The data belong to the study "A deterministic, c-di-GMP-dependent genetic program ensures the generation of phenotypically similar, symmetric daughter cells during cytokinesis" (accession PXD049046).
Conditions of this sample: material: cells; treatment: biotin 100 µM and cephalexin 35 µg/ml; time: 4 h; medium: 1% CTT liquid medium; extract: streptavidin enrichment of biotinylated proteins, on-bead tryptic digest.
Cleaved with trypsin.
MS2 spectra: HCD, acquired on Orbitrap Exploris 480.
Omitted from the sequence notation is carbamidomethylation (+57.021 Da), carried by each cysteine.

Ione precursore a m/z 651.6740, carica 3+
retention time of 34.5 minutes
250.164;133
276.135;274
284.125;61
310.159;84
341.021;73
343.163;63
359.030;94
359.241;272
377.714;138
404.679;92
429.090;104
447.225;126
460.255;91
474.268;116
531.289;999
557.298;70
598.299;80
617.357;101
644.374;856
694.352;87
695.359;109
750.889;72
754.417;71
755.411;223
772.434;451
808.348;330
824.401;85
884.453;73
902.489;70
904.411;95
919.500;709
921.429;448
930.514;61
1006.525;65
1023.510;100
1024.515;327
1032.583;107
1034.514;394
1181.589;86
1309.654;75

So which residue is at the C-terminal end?
Arginine, i.e. R.

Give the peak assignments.
| m/z | ion |
|---|---|
| 531.29 | y5 |
| 644.37 | y6 |
| 919.50 | y8 |
| 772.43 | y7 |
| 921.43 | b8 |
| 1034.51 | b9 |
| 808.35 | b7 |
| 276.14 | internal FQ |
| 359.24 | y3 |
| 755.41 | y7-NH3 |
| 377.71 | y7-H2O^2 |
| 474.27 | y4 |
| 1032.58 | y9 |
| 904.41 | b8-NH3 |
| 404.68 | b7^2 |
| 460.26 | y8^2 |
| 1181.59 | b10 |
| 1309.65 | b11 |
| 754.42 | y7-H2O |
| 1006.53 | a9 |
| 343.16 | internal NDL |

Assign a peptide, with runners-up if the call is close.
AKESYNDLIFQLGDLAR [99%]

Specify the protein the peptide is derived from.
Uncharacterized protein (HNV28_29650, A0A7Y4MU85), residues 2 to 18; number of other genes with the same peptide: 1.

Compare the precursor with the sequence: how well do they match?
Theory gives m/z 651.6741; the error is then -0.1 ppm.

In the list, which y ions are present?
y3, y4, y5, y6, y7, y8 and y9.